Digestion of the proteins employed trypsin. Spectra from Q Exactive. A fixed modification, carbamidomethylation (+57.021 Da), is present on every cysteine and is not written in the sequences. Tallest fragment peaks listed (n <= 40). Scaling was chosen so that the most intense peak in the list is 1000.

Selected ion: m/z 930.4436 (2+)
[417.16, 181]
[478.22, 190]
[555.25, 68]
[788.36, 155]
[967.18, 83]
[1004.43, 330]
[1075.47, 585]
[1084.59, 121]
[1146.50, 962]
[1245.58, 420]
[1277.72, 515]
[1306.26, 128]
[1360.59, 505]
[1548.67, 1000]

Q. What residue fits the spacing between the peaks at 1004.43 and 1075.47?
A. A difference of 71.04 is observed; it matches alanine (A), residue mass 71.04.

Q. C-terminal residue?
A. Lysine, K.

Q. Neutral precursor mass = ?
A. 1858.873 Da, found by subtracting 1.00728 from the m/z and multiplying the difference by 2.

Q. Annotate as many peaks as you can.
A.
y4: 478.22
y6 +FY: 788.36
y8 +SE: 1004.43
y9 +A: 1075.47
y10 +A: 1146.50
y11 +V: 1245.58
y12 +D: 1360.59
y14 +GM: 1548.67

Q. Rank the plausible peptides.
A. VVIGMDVAASEFYSEDK
Posterior probability: 99%